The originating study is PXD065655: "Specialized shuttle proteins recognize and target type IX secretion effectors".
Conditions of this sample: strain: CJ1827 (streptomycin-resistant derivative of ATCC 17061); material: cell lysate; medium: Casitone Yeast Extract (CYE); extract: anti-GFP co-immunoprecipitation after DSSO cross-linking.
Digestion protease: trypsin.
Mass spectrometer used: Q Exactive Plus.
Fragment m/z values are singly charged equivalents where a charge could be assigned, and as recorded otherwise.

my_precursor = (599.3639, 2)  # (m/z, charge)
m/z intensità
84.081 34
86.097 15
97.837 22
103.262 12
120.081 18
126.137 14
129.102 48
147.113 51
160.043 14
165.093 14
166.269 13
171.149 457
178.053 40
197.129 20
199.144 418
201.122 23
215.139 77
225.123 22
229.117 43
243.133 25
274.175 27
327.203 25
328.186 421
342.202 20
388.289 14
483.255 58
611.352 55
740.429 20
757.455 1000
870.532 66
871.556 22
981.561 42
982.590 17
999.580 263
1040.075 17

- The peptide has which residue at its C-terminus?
  Lysine, K.

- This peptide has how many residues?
  A total of 11 residues.

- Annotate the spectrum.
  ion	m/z
y1+	147.11
y3+	388.29
y7+	757.46
y8+	870.53
y9+	999.58
b2+	199.14
b3+	328.19
y1-H2O+	129.10
y7-NH3+	740.43
y9-H2O+	981.56
a2+	171.15
int VE-CO	201.12
int EI-CO	215.14
int EI-H2O	225.12
int VE	229.12
int EI	243.13
int VEI	342.20
int PASNL	483.26
int PASNLK	611.35
immonium K-NH3	84.08
immonium L/I	86.10

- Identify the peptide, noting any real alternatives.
  VVEIPASNLKK 99%